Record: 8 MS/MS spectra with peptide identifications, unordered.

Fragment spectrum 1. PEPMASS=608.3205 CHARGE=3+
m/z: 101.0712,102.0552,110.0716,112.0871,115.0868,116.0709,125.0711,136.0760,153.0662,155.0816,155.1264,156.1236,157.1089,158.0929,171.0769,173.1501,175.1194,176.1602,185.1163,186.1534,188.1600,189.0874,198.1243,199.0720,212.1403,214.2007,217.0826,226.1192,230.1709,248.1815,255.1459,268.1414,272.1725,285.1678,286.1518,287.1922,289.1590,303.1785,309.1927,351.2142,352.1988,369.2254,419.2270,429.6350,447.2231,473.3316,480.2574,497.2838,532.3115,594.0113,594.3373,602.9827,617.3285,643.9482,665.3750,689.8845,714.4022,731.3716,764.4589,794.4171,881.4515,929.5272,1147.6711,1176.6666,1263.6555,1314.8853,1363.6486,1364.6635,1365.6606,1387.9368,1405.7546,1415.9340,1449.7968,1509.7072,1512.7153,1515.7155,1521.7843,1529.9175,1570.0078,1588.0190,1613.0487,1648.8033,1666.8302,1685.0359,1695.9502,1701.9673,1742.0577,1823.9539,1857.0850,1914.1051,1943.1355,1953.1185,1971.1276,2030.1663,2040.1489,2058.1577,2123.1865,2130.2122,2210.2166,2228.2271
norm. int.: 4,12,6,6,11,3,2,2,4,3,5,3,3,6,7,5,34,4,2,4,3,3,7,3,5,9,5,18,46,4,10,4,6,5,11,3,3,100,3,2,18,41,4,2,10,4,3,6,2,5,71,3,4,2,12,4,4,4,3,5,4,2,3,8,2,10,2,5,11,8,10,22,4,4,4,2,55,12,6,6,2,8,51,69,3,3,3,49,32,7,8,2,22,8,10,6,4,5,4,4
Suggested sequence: (tmt)-GC(cam)LGNSK(tmt)TEDQR, confident, 99%
Intensity explained: 25%
Bond coverage: 8 of 11
Peaks accounted for: 303.1785 y2, 230.1709 cleaved tag, 175.1194 y1, 102.0552 E immonium, 286.1518 y2-17, 1405.7546 b9, 447.2231 b2, 158.0929 y1-17, 112.0871 R-17 immonium, 285.1678 y2-18, 101.0712 Q immonium, 419.2270 a2, 617.3285 b4, 731.3716 b5, 287.1922 b1, 157.1089 y1-18, 1263.6555 y9, 532.3115 a3

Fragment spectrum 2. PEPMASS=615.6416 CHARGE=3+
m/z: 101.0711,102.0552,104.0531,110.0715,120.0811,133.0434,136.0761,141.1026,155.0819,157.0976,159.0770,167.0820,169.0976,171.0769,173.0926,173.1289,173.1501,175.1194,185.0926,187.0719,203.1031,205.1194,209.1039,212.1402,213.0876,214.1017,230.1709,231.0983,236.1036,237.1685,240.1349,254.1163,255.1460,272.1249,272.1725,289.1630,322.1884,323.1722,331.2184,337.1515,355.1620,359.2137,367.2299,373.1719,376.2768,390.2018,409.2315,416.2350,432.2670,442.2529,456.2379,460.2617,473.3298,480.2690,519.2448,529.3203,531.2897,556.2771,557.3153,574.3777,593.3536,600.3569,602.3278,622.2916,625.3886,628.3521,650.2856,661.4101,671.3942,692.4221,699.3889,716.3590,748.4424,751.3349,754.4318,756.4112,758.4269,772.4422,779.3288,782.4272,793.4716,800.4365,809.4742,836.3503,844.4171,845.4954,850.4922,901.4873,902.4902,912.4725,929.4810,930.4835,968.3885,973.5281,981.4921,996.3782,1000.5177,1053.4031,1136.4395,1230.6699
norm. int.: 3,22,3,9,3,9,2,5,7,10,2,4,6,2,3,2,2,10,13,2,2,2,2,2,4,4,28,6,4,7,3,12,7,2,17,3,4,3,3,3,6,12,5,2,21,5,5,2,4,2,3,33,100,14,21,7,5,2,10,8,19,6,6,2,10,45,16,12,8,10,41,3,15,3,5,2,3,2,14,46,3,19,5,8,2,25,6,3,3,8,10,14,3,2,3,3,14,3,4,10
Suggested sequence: (tmt)-HFSDQGENVAEINR, probable, 90%
Intensity explained: 11%
Bond coverage: 7 of 13
Peaks accounted for: 230.1709 cleaved tag, 102.0552 E immonium, 175.1194 y1, 110.0715 H immonium, 602.3278 y5, 367.2299 b1, 531.2897 y4, 716.3590 b4, 289.1630 y2, 120.0811 F immonium, 101.0711 Q immonium, 556.2771 y10-18^2, 844.4171 b5

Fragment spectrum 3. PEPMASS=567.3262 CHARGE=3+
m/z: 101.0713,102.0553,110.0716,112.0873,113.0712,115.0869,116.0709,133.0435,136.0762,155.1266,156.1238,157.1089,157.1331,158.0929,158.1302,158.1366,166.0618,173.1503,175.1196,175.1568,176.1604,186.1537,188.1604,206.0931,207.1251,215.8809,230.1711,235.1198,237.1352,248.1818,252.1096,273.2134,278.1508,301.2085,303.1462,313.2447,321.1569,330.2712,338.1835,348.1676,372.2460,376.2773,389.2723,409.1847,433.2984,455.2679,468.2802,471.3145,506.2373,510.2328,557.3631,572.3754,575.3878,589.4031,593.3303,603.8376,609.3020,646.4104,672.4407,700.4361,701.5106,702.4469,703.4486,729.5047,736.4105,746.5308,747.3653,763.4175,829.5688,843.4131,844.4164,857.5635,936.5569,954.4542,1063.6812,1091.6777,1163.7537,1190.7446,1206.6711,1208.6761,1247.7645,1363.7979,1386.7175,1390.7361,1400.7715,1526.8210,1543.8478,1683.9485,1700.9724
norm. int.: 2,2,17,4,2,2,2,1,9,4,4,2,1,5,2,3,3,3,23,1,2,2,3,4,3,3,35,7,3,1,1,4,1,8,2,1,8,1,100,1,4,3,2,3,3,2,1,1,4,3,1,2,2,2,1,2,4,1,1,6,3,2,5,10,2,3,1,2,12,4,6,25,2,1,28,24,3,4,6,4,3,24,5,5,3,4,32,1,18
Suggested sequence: (tmt)-AAK(tmt)QPHVGDYR, confident, 99%
Intensity explained: 63%
Bond coverage: 9 of 10
Peaks accounted for: 338.1835 y2, 230.1711 cleaved tag, 1063.6812 a6, 857.5635 b4, 1091.6777 b6, 175.1196 y1, 110.0716 H immonium, 829.5688 a4, 729.5047 b3, 136.0762 Y immonium, 321.1569 y2-17, 301.2085 b1, 235.1198 int. PH, 158.0929 y1-17, 843.4131 y7, 506.2373 int. PHVGD, 112.0873 R-17 immonium, 273.2134 a1, 372.2460 b2, 609.3020 y5, 1190.7446 b7, 701.5106 a3, 510.2328 y4, 1247.7645 b8, 409.1847 int. HVGD, 237.1352 int. HV, 207.1251 int. PH-28, 101.0713 Q immonium, 157.1089 y1-18, 557.3631 int. AK(tmt)Q, 954.4542 y8-17

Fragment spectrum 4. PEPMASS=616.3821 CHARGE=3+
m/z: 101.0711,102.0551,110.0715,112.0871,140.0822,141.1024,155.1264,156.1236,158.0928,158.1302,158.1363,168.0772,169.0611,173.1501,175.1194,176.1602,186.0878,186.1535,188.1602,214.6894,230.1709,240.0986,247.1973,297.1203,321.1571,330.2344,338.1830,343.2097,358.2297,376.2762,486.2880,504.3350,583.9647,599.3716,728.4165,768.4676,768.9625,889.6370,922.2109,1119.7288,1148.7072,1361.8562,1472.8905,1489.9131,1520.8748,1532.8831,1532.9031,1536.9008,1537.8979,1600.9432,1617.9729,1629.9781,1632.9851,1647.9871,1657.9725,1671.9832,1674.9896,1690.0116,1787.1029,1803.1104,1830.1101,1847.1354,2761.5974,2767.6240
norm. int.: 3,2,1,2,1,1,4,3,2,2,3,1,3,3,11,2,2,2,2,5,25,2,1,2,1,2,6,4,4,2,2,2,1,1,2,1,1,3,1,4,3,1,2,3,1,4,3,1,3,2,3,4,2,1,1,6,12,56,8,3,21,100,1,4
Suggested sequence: (tmt)-QQLETEK(tmt)K(tmt)R, probable, 90%
Intensity explained: 46%
Bond coverage: 6 of 8
Peaks accounted for: 1847.1354 precursor, 230.1709 cleaved tag, 175.1194 y1, 358.2297 b1, 1119.7288 y5, 889.6370 y3, 1489.9131 y8, 101.0711 Q immonium, 1472.8905 y8-17, 486.2880 b2, 158.0928 y1-17, 102.0551 E immonium, 728.4165 b4, 112.0871 R-17 immonium, 330.2344 a1, 1361.8562 y7, 599.3716 b3

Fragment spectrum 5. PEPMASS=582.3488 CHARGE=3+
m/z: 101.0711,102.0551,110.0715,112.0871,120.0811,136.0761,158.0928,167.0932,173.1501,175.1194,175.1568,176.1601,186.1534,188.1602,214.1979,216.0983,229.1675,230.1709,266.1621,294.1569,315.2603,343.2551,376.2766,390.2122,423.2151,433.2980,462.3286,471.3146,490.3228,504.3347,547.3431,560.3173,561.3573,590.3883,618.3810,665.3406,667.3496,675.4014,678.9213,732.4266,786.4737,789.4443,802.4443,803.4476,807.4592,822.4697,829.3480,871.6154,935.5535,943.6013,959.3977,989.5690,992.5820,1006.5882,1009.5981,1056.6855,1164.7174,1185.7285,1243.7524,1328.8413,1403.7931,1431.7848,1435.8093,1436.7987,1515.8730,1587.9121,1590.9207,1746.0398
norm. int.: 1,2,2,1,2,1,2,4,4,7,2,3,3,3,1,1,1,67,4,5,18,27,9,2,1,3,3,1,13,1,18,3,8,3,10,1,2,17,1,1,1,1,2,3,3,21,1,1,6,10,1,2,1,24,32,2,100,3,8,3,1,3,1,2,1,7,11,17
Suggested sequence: (tmt)-LQK(tmt)DLEGLSQR, probable, 90%
Intensity explained: 28%
Bond coverage: 7 of 10
Peaks accounted for: 230.1709 cleaved tag, 343.2551 b1, 315.2603 a1, 943.6013 b4, 175.1194 y1, 1185.7285 b6, 560.3173 y5, 102.0551 E immonium, 1056.6855 b5, 802.4443 y7, 390.2122 y3, 158.0928 y1-17, 112.0871 R-17 immonium, 101.0711 Q immonium, 471.3146 b2

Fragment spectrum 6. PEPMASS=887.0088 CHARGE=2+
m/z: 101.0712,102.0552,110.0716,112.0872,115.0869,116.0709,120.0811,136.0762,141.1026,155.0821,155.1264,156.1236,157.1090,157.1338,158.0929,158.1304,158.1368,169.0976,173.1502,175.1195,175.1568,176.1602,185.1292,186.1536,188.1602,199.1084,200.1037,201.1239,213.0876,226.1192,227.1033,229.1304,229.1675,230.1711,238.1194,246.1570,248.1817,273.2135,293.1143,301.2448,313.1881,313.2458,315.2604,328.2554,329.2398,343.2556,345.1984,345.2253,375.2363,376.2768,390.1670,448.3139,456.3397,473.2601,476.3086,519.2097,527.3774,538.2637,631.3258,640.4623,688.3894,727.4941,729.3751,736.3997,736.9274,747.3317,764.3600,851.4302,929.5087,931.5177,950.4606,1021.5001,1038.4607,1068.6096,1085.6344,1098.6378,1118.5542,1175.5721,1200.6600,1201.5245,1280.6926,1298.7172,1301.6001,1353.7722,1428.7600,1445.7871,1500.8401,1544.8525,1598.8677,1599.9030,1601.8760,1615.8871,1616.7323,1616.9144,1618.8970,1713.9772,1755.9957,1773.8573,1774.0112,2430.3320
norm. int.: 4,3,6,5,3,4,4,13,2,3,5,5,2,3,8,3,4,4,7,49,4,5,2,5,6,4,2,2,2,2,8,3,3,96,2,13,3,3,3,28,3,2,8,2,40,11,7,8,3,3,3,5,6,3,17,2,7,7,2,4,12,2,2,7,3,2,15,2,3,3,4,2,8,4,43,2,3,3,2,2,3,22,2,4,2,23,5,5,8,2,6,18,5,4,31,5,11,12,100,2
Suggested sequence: (tmt)-VFPDK(tmt)GYSFVR, confident, 99%
Intensity explained: 38%
Bond coverage: 5 of 10
Peaks accounted for: 230.1711 cleaved tag, 175.1195 y1, 1085.6344 y7, 329.2398 b1, 301.2448 a1, 476.3086 b2, 136.0762 Y immonium, 688.3894 b4, 158.0929 y1-17, 448.3139 a2, 112.0872 R-17 immonium, 1068.6096 y7-17, 120.0811 F immonium, 1280.6926 y9-17, 1200.6600 y8, 157.1090 y1-18

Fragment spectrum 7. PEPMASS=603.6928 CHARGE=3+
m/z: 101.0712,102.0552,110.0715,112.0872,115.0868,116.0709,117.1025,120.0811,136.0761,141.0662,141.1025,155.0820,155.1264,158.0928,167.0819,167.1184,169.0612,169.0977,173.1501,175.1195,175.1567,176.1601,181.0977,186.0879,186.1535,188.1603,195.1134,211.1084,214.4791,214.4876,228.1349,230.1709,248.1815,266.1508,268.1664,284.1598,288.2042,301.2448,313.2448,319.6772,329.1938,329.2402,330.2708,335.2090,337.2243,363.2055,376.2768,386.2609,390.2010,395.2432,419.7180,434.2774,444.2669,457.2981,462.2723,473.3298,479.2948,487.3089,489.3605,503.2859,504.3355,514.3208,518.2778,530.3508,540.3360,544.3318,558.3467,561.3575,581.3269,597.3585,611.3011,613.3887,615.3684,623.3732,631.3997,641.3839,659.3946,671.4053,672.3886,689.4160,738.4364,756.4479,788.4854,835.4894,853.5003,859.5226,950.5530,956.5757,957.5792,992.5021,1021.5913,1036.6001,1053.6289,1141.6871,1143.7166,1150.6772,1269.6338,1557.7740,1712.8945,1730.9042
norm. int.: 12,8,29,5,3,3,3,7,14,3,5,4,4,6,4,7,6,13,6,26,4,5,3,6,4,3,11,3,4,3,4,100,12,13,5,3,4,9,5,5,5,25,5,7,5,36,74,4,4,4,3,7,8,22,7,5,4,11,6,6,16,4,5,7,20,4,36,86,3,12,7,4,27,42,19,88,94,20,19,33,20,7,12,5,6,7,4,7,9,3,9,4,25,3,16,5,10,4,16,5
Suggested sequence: (tmt)-VQTTPPPAVQGQK(tmt), confident, 99%
Intensity explained: 68%
Bond coverage: 12 of 12
Peaks accounted for: 230.1709 cleaved tag, 659.3946 b4, 641.3839 b4-18, 561.3575 y3, 376.2768 y1, 558.3467 b3, 363.2055 int. PPPA, 689.4160 y4, 329.2402 b1, 1053.6289 y8, 457.2981 b2, 738.4364 b5-18, 540.3360 b3-18, 671.4053 y4-18, 672.3886 y4-17, 631.3997 a4, 504.3355 y2, 266.1508 int. PPA, 169.0977 int. PA, 788.4854 y5, 101.0712 Q immonium, 487.3089 y2-17, 195.1134 int. PP, 301.2448 a1, 1021.5913 b8, 462.2723 int. PPPAV, 530.3508 a3, 859.5226 y6, 956.5757 y7, 167.1184 int. PP-28, 756.4479 b5, 853.5003 b6, 158.0928 int. QG-28, 186.0879 int. QG, 1150.6772 y9, 835.4894 b6-18, 141.1025 int. PA-28, 268.1664 int. PAV, 950.5530 b7, 228.1349 int. VQ, 1036.6001 y8-17, 544.3318 y3-17

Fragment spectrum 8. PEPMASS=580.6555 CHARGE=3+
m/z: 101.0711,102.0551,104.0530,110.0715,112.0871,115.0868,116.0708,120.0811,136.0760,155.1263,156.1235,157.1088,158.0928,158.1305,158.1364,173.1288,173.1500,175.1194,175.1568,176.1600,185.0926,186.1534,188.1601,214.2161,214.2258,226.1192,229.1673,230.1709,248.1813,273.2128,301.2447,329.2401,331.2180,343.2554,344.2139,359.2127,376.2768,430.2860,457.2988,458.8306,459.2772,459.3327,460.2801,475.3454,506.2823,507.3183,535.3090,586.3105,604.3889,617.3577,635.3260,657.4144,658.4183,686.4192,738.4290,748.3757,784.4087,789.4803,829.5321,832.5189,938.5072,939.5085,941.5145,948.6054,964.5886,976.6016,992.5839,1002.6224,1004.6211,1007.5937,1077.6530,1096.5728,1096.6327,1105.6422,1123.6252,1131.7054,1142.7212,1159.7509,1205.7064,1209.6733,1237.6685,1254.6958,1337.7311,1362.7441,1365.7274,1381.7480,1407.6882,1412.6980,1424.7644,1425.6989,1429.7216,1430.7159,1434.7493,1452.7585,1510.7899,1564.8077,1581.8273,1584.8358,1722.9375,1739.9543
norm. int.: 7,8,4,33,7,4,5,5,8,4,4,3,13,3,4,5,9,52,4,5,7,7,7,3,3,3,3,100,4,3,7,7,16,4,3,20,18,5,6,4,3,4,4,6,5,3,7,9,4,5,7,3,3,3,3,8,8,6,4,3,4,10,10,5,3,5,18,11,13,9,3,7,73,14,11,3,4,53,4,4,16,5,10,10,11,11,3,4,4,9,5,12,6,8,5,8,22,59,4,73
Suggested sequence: (tmt)-EFEK(tmt)MNQSLR, confident, 99%
Intensity explained: 42%
Bond coverage: 9 of 9
Peaks accounted for: 230.1709 cleaved tag, 1739.9543 precursor, 175.1194 y1, 359.2127 b1, 992.5839 b4, 1237.6685 b6, 331.2180 a1, 1105.6422 y7, 158.0928 y1-17, 1381.7480 y9, 1123.6252 b5, 1365.7274 b7, 1337.7311 a7, 102.0551 E immonium, 1452.7585 b8, 748.3757 y6, 635.3260 b3, 101.0711 Q immonium, 112.0871 R-17 immonium, 1434.7493 b8-18, 120.0811 F immonium, 506.2823 b2, 1424.7644 a8, 104.0530 M immonium, 1209.6733 a6, 964.5886 a4, 157.1088 y1-18

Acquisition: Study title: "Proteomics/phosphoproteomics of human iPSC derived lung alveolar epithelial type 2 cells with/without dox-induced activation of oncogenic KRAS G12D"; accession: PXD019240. Sample source (organism): Homo sapiens. The digestion used trypsin. MS/MS acquired on Q Exactive HF-X. Peaks come from MaxQuant's processed lists, in which most multiply charged fragments are given as 1+.